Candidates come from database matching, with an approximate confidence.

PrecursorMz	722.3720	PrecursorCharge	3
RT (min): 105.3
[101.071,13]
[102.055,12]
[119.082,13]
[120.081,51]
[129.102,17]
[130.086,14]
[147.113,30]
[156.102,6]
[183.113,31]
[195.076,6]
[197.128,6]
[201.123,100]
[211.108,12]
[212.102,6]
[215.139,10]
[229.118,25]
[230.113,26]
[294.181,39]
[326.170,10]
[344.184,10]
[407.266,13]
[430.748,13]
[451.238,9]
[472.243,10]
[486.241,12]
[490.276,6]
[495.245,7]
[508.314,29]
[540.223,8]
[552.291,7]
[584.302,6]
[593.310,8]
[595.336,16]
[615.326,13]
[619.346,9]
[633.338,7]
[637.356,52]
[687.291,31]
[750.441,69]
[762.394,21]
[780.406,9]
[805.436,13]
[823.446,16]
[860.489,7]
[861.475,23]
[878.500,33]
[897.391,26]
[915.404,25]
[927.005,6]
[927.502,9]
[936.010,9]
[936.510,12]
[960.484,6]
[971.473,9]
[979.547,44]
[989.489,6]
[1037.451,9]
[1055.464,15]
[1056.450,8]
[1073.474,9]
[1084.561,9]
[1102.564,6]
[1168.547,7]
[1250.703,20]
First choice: EVFTRFC[Dioxidation]TGLTQIETLFK (confidence 90%)
Elemental formula: C98H153N23O30S | Share of listed intensity explained: 78% | Observed mass: 2164.094 Da
Interpreted peaks:
| m/z | ion |
|---|---|
| 101.071 | imm Q |
| 102.055 | a1 |
| 120.081 | imm F |
| 129.102 | y1-H2O |
| 130.086 | y1-NH3 |
| 147.113 | y1 |
| 197.128 | internal LT-H2O |
| 201.123 | a2 |
| 211.108 | b2-H2O |
| 212.102 | internal TQ-H2O |
| 215.139 | internal LT |
| 229.118 | b2 |
| 230.113 | internal TQ |
| 294.181 | y2 |
| 326.170 | internal IET-H2O |
| 344.184 | internal IET |
| 407.266 | y3 |
| 430.748 | y7-H2O(2+) |
| 472.243 | internal TQIE |
| 490.276 | y8(2+) |
| 508.314 | y4 |
| 540.223 | internal TRFC[Dioxidation] |
| 552.291 | internal FTRF |
| 615.326 | b5-H2O |
| 619.346 | y5-H2O |
| 633.338 | b5 |
| 637.356 | y5 |
| 750.441 | y6 |
| 762.394 | b6-H2O |
| 780.406 | b6 |
| 860.489 | y7-H2O |
| 861.475 | y7-NH3 |
| 878.500 | y7 |
| 897.391 | b7-H2O |
| 915.404 | b7 |
| 960.484 | y16-NH3(2+) |
| 979.547 | y8 |
| 1055.464 | b9-H2O |
| 1056.450 | b9-NH3 |
| 1073.474 | b9 |
| 1168.547 | b10-H2O |
| 1250.703 | y11 |

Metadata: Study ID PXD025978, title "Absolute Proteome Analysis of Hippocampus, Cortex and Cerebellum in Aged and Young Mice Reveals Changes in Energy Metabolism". organism=Mus musculus. Sample details: strain: C57BL/10J; extract: SDS lysate, MED FASP LysC and trypsin digest. Proteins were cut into peptides with trypsin. Fragmentation: HCD; instrument: Q Exactive HF.